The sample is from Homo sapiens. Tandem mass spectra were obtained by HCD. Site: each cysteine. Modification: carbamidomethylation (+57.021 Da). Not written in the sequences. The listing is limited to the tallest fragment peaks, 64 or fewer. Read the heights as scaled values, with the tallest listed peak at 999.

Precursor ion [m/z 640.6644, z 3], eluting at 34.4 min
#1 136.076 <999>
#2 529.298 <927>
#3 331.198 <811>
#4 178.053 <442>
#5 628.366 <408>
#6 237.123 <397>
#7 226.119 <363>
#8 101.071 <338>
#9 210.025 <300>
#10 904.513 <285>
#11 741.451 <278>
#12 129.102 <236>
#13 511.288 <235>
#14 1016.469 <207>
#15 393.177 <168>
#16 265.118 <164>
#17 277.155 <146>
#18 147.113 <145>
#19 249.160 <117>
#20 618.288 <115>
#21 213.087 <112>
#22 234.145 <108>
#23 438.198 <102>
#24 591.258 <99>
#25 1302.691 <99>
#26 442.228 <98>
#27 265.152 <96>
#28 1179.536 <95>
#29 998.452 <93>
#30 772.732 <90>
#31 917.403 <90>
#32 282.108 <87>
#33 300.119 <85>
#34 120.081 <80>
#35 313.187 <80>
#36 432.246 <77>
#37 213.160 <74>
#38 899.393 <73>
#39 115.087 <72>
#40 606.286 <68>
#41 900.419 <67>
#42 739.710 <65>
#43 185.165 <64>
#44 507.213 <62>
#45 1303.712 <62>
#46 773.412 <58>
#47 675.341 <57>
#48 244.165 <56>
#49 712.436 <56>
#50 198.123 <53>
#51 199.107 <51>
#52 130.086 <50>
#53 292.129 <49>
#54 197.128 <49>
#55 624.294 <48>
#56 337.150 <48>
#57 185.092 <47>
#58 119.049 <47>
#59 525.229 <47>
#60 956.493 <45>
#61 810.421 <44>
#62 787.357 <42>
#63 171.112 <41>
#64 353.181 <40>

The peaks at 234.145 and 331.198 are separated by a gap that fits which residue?
The distance between the peaks is 97.053, which fits the residue mass of proline (P), 97.053.

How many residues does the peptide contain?
17 amino acid residues.

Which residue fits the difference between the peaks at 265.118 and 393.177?
For a gap of 128.059, the match is glutamine (Q), with residue mass 128.059.

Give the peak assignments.
101.07 → immonium Q
129.10 → y1-H2O
130.09 → y1-NH3
136.08 → immonium Y
147.11 → y1
171.11 → internal-PT-CO
185.09 → internal-PS
185.17 → internal-LV-CO
197.13 → internal-VP
198.12 → internal-QP-CO
199.11 → internal-PT
213.09 → internal-PD
213.16 → internal-LV
226.12 → internal-QP
234.15 → y2
237.12 → a2
249.16 → internal-YL-CO
265.12 → b2
265.15 → y5++
277.16 → internal-YL
282.11 → internal-PDS-H2O
292.13 → internal-YQ
300.12 → internal-PDS
313.19 → y3-H2O
331.20 → y3
393.18 → b3
432.25 → y4
438.20 → internal-PQPD
511.29 → y5-H2O
525.23 → internal-PQPDS
529.30 → y5
618.29 → b5
624.29 → internal-PQPDSV
628.37 → y6
741.45 → y7
899.39 → b8-H2O
904.51 → y8
917.40 → b8
998.45 → b9-H2O
1016.47 → b9
1179.54 → b10
1302.69 → y12

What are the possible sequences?
TYQPQPDSVYLVPTPSK 99%

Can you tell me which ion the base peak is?
m/z 136.076 is due to immonium Y, that is, the immonium ion of tyrosine.

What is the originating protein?
Breast cancer anti-estrogen resistance protein 1 (BCAR1, P56945), residues 106 to 122.

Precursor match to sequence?
The error is +1.9 ppm relative to the theoretical m/z of 640.6632.

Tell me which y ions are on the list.
y1, y2, y3, y4, y5, y6, y7, y8 and y12.